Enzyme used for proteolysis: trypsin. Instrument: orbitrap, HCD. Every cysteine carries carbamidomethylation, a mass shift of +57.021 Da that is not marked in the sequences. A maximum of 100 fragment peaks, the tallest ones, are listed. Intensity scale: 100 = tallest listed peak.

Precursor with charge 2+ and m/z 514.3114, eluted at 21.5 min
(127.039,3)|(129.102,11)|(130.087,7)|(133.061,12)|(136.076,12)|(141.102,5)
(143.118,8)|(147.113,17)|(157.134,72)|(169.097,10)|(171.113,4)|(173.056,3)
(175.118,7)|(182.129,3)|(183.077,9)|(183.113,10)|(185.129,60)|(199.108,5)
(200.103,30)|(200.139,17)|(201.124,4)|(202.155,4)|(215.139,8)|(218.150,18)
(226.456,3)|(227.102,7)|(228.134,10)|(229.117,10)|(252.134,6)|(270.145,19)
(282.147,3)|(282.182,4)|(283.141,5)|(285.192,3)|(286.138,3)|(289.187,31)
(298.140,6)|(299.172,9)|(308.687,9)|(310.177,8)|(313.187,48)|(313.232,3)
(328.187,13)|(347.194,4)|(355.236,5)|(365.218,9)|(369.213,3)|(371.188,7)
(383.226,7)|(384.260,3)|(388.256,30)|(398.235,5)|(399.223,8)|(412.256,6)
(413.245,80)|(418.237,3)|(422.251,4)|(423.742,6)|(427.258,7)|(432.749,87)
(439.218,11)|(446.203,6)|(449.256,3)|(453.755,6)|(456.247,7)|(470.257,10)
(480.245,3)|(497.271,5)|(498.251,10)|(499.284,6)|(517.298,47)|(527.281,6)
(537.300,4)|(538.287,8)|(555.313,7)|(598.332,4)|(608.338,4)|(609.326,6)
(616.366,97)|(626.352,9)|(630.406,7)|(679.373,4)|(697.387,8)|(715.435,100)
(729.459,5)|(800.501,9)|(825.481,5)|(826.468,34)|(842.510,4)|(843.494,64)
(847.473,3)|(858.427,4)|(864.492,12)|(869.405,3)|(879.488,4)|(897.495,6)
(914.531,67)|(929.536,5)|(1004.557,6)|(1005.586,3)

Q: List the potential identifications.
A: IAQVVEVAAK
Assignment confidence: secure, 99%
Next best: n/a

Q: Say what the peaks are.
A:
  715.435 y7
  616.366 y6
  413.245 y8-18^2
  157.134 a2
  914.531 y9
  843.494 y8
  185.129 b2
  313.187 b3
  517.298 y5
  826.468 y8-17
  289.187 y3
  388.256 y4
  200.103 AQ internal
  218.150 y2
  147.113 y1
  200.139 y2-18
  328.187 VVE internal
  129.102 y1-18
  229.117 VE internal
  228.134 QV internal
  308.687 y6^2
  299.172 AQV internal
  399.223 VEVA internal
  310.177 VVE-18 internal
  143.118 VA-28 internal
  427.258 VVEV internal
  130.087 y1-17
  456.247 QVVE internal
  499.284 y5-18
  412.256 b4
  825.481 y8-18
  201.124 y2-17
  171.113 VA internal
  422.251 y8^2
  285.192 a3
  449.256 y9-17^2
  384.260 a4
Further peaks fit a co-eluting peptide: PEAVIVATAR (2+), giving y1 175.118, b2 227.102, b3 298.140, y7 729.459, y8 800.501, y9 929.536